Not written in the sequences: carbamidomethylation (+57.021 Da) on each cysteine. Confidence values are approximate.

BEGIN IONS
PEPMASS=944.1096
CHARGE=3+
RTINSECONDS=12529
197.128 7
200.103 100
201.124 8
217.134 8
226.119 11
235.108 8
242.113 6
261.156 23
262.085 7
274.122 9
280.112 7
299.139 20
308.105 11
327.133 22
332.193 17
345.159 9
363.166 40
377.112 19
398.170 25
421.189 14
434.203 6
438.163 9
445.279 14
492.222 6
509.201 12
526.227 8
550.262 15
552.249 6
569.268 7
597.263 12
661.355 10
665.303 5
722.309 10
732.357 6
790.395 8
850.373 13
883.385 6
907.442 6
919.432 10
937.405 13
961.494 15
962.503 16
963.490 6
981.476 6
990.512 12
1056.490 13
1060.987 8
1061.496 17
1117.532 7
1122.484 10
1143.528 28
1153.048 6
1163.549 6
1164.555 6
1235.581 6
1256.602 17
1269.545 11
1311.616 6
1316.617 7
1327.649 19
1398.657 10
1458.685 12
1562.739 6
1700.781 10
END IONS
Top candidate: AQYYAICFLNQMALSHEESELANK
Match confidence: high
Could also be: none
Mods: only the fixed ones; Elemental formula: C124H188N32O40S2; Explained intensity: 66%; Bonds covered: 18 of 23; Measured neutral mass: 2829.307 Da
Annotated peaks:
200.103,b2
363.166,b3
1143.528,y10
398.170,int(YYA)
261.156,y2
327.133,int(YY)
299.139,int(YY-CO)
1327.649,y12
1256.602,y11
1061.496,y18^2 M+1
332.193,y3
421.189,int(ICF)
445.279,y4
1056.490,y9
509.201,b4-NH3
1458.685,y13
597.263,b5
308.105,int(CF)
661.355,y6
1700.781,y15
919.432,y8
345.159,b3-H2O
274.122,int(IC)
790.395,y7
1060.987,y18^2
235.108,int(YA)
526.227,b4
201.124,int(LS)
1117.532,y19^2
280.112,int(CF-CO)
569.268,a5
907.442,y16^2
1153.048,y20^2

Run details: Biological source: Homo sapiens. Conditions of this sample: material: cell line; strain: OVSAHO. The proteins had been digested by trypsin. The fragmentation method was HCD.